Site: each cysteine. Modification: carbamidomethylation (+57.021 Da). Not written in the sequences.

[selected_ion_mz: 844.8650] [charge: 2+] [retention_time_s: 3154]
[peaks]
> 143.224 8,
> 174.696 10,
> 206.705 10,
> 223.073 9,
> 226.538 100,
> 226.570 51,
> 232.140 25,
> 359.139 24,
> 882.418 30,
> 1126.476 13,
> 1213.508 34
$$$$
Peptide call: SGMTVSDEPGFYADGR, 90%
PTMs: none
Molecular formula: C71H105N19O27S
Theoretical neutral mass: 1687.7148 Da
Explained intensity: 40%
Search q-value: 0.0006
Protein match: Creatinase/aminopeptidase (FOMPIDRAFT_1025722, S8DQN6)
Fragment matches: y2 at 232.140; y8 at 882.418; y10 at 1126.476; y11 at 1213.508; b4-H2O at 359.139

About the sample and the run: Organism: Fomitopsis pinicola. Proteins were cut into peptides with trypsin. Acquisition instrument: Orbitrap Exploris 480.